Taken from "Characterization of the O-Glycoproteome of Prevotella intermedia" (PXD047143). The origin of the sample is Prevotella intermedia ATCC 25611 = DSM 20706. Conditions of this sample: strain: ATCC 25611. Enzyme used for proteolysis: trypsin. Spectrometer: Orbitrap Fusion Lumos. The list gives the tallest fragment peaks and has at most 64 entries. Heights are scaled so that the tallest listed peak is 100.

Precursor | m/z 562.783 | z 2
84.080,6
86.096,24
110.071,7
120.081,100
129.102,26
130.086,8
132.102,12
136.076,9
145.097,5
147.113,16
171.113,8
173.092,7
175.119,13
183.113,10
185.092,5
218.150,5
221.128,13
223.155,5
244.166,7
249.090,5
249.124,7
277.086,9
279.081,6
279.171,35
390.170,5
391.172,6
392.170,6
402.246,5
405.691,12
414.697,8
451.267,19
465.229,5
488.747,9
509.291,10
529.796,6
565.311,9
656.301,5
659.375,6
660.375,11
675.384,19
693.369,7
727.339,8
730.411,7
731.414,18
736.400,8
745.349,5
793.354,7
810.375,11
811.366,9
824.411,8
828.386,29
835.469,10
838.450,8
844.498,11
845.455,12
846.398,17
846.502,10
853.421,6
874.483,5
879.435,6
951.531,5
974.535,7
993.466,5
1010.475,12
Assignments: y1 +L (132.102), y2 +F (279.171), b2 +AT (173.092), b8 (745.349), b9 +T (846.398), b10 +F (993.466), b8-H2O (727.339), b9-H2O (828.386), b9-H2O++ (414.697), a2 (145.097), K-NH3 immonium (84.080), L/I immonium (86.096), F immonium (120.081)
Best match: ATDKGNGTTFL
Est. probability: 70%
Not ruled out: n/a
Measured neutral mass: 1123.551 Da